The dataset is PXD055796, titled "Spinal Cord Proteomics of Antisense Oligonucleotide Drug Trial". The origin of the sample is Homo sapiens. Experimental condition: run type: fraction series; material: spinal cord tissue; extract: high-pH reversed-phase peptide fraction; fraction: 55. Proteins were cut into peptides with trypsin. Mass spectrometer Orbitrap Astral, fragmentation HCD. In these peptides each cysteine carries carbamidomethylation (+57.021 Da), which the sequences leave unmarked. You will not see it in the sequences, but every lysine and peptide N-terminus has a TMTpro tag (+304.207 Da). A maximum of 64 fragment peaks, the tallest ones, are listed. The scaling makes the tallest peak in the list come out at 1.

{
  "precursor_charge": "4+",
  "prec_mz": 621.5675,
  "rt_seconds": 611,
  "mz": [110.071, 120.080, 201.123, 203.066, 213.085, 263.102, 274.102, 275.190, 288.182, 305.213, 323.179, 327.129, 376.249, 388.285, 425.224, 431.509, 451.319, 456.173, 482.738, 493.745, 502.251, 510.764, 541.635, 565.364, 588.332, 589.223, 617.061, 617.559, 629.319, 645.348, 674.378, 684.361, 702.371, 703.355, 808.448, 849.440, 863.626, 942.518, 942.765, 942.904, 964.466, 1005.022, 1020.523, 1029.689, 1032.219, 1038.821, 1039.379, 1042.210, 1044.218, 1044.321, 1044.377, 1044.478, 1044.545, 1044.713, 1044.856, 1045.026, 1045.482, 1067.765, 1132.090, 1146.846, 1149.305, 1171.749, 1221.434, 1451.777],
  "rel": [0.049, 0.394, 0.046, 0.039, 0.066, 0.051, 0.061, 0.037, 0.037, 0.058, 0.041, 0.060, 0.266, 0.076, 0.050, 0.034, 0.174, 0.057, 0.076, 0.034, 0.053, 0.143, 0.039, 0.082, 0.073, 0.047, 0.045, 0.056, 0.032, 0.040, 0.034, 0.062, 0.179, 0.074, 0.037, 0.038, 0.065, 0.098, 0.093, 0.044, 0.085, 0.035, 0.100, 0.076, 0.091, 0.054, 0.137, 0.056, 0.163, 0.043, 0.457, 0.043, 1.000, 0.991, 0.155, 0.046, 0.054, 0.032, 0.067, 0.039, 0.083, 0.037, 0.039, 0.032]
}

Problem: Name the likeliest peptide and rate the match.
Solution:
1. APDGGFDLSDALPDNENK - confident, 99%

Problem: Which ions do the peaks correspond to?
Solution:
120.080  Imm-F
274.102  internal SDA
305.213  whole tag
327.129  internal PDN
376.249  b1
451.319  y1
456.173  internal PDNE
502.251  y6-NH3++
510.764  y6++
565.364  y2
588.332  b3
589.223  internal PDGGFD
617.061  parent-H2O++++
645.348  b4
674.378  a5
684.361  b5-H2O
702.371  b5
808.448  y4
849.440  b6
964.466  b7
1020.523  y6

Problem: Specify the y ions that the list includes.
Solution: y1, y2, y4 and y6.

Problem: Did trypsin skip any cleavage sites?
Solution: None.

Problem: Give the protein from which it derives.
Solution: CD99 antigen (CD99, P14209), residues 21 to 38.